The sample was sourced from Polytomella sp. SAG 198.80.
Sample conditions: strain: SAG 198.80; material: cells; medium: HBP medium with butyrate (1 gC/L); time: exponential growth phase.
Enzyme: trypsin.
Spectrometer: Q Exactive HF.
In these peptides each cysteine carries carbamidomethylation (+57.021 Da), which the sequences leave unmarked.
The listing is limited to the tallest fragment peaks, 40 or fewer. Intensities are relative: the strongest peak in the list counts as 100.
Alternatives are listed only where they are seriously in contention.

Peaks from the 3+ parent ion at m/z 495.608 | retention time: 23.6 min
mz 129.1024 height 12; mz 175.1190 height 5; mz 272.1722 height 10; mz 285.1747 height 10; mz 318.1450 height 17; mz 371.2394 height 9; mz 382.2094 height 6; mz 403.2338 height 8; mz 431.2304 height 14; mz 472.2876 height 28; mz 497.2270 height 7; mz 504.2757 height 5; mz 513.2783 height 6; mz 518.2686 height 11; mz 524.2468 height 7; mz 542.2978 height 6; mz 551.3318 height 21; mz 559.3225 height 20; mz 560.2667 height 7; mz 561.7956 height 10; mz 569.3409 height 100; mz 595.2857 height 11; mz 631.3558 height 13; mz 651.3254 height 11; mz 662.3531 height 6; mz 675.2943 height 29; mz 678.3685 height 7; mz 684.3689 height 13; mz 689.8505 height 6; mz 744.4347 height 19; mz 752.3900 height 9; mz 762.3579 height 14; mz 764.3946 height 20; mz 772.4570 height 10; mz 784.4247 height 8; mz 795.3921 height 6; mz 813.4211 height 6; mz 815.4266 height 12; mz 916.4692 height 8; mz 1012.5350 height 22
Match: KLPGYLEDPTVPR [0.99]
Formula: C68H109N17O20; Calculated monoisotopic mass: 1483.8035 Da; Cleavages seen: 8 of 12; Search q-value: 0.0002; Observed mass: 1483.802 Da; Residues whose order the peaks leave open: K1-Y5
Peak assignments:
175.12	y1
272.17	y2
285.17	y5++
318.15	internal-PGY
371.24	y3
431.23	internal-LPGY
472.29	y4
542.30	b5-NH3
551.33	y5-H2O
559.32	b5
569.34	y5
675.29	internal-PGYLED
684.37	y6
784.42	b7-NH3
795.39	y7-H2O
813.42	y7
916.47	b8